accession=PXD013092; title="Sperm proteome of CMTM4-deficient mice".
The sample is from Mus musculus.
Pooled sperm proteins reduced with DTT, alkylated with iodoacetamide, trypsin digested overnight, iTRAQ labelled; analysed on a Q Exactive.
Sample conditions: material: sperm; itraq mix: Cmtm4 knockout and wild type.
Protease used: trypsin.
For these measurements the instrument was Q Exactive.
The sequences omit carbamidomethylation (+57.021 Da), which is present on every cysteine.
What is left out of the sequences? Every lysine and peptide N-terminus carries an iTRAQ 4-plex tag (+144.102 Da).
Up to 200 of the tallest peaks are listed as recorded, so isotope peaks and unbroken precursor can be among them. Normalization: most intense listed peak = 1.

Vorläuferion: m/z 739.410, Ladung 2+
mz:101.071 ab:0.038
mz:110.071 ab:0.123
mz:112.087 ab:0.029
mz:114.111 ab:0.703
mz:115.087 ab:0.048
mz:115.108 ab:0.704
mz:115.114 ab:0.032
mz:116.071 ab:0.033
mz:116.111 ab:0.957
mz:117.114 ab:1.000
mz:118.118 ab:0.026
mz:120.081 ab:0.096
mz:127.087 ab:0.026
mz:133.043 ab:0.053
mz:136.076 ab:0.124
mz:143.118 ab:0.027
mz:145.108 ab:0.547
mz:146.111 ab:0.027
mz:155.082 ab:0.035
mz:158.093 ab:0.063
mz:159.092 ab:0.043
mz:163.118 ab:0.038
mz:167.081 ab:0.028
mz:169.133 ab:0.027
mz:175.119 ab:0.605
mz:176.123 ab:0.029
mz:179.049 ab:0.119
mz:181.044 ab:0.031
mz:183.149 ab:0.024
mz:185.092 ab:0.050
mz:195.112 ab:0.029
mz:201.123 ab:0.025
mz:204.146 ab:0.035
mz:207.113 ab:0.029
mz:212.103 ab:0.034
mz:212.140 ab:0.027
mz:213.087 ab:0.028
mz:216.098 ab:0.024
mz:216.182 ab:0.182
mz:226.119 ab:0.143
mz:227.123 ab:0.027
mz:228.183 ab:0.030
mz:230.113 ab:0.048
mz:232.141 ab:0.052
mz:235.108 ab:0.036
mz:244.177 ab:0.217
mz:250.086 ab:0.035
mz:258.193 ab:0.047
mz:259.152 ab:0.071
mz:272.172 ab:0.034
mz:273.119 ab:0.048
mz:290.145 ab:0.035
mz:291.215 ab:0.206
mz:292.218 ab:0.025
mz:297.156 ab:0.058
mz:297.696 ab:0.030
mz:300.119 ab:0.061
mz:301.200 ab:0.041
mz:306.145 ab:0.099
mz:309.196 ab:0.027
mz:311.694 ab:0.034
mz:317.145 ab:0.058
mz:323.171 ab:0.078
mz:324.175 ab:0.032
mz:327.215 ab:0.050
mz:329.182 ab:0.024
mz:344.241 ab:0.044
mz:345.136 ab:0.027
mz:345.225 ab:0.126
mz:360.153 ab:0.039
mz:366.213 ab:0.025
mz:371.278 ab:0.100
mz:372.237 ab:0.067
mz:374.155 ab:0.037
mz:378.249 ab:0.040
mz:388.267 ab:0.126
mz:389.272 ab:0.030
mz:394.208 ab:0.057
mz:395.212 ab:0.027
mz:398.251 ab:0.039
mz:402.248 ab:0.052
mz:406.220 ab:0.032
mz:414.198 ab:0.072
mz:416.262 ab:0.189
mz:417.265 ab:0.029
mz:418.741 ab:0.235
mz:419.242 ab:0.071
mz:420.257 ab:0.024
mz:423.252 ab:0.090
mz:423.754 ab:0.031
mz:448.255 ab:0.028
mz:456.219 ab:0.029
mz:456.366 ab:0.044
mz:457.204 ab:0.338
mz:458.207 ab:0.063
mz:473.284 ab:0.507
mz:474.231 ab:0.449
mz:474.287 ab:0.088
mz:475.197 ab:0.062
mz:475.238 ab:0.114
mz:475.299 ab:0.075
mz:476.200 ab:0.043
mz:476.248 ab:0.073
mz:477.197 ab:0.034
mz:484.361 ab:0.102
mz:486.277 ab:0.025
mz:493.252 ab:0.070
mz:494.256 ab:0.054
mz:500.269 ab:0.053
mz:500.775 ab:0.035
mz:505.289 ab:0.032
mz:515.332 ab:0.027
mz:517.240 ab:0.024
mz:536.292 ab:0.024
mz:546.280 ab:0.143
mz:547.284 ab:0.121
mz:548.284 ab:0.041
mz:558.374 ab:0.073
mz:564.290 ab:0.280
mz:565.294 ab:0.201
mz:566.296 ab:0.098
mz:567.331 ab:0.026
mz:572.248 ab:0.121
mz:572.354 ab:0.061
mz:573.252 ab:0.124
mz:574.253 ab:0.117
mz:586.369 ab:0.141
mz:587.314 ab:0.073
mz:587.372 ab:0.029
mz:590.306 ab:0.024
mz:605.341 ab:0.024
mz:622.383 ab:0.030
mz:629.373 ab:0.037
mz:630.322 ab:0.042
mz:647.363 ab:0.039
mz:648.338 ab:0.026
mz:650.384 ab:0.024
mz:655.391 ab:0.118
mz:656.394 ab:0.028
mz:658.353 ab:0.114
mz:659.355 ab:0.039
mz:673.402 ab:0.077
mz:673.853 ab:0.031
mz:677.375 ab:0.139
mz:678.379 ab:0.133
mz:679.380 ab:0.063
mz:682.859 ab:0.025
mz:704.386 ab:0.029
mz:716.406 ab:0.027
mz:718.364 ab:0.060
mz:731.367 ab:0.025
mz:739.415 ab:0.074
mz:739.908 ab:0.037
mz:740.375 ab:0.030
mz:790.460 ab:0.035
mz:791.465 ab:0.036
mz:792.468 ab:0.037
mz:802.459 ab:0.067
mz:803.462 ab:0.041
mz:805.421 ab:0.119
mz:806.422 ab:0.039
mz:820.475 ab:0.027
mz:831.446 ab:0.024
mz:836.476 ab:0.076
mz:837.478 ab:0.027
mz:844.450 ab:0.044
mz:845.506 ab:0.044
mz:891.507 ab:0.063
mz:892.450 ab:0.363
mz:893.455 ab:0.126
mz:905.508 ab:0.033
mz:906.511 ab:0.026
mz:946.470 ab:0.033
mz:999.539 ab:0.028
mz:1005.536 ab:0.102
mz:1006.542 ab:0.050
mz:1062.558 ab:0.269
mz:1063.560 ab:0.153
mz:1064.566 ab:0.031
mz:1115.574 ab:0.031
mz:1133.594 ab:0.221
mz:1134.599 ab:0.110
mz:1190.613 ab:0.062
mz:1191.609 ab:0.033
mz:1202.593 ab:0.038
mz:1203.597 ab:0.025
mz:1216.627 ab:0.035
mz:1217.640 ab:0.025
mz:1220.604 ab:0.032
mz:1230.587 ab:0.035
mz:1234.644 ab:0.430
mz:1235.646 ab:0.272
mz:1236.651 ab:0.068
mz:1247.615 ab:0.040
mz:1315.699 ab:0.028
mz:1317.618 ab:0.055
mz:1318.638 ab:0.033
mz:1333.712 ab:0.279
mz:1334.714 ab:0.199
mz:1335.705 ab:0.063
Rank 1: VTAGISFAIPSDR, very high
Elemental formula: C63[13C]3H108N17[15N]O20
Calculated mass: 1476.8058 Da
Cleavages seen: 11 of 12
Precursor neutral mass: 1476.805 Da
Residues the ladder does not order: P10-S11
Peaks accounted for:
- 112.087: imm R-NH3
- 114.111: reporter
- 115.108: reporter
- 115.114: reporter
- 116.111: reporter
- 117.114: reporter
- 118.118: reporter+i
- 120.081: imm F
- 145.108: whole tag
- 146.111: whole tag+i
- 158.093: y1-NH3
- 167.081: internal-PS-H2O
- 175.119: y1
- 176.123: y1+i
- 185.092: internal-PS
- 201.123: internal-IS
- 207.113: internal-SF-CO
- 212.103: internal-TAG-H2O
- 216.182: a1
- 230.113: internal-TAG
- 235.108: internal-SF
- 244.177: b1
- 273.119: y2-NH3
- 290.145: y2
- 300.119: internal-PSD
- 306.145: internal-SFA
- 327.215: b2-H2O
- 329.182: internal-AGIS
- 345.225: b2
- 360.153: y3-NH3
- 388.267: a3
- 389.272: a3+i
- 394.208: y7-H2O^2
- 398.251: b3-H2O
- 416.262: b3
- 417.265: b3+i
- 456.219: y4-H2O
- 457.204: y4-NH3
- 458.207: y4-NH3+i
- 473.284: b4
- 474.231: y4
- 474.287: b4+i
- 475.238: y4+i
- 558.374: a5
- 586.369: b5
- 587.314: y5
- 587.372: b5+i
- 655.391: b6-H2O
- 656.394: b6-H2O+i
- 658.353: y6
- 659.355: y6+i
- 673.402: b6
- 739.415: precursor^2
- 792.468: a7
- 802.459: b7-H2O
- 803.462: b7-H2O+i
- 805.421: y7
- 806.422: y7+i
- 820.475: b7
- 891.507: b8
- 892.450: y8
- 893.455: y8+i
- 1005.536: y9
- 1006.542: y9+i
- 1062.558: y10
- 1063.560: y10+i
- 1064.566: y10+2i
- 1133.594: y11
- 1134.599: y11+i
- 1216.627: y12-H2O
- 1217.640: y12-H2O+i
- 1234.644: y12
- 1235.646: y12+i
- 1236.651: y12+2i